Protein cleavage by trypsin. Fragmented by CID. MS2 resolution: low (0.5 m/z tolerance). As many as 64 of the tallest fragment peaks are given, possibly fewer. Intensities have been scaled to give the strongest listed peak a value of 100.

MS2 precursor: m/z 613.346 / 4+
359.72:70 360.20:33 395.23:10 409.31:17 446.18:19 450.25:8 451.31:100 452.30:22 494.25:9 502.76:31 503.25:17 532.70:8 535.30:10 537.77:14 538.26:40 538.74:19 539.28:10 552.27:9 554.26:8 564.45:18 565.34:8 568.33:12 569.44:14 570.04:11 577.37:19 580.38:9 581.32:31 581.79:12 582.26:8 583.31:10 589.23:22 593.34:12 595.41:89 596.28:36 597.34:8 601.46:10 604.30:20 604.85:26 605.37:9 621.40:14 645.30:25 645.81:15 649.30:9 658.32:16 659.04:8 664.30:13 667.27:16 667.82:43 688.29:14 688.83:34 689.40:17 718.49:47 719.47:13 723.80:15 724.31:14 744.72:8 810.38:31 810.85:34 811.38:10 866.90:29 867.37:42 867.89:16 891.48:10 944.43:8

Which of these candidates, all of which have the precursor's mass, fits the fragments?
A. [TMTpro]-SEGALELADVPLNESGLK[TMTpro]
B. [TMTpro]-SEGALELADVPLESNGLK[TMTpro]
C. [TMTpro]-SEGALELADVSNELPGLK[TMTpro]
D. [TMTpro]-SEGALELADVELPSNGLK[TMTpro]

C, sequence [TMTpro]-SEGALELADVSNELPGLK[TMTpro].

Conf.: 0.99
Labelled peaks: 359.72: y4++ | 451.31: y1+ | 452.30: y1+ M+1 | 564.45: y2+ | 565.34: y2+ M+1 | 581.32: y8++ | 621.40: y3+ | 645.30: b10++ | 649.30: b4+ | 688.83: b11++ or y10++ | 718.49: y4+ | 719.47: y4+ M+1 | 810.85: b13++ | 867.37: b14++ | 891.48: b6+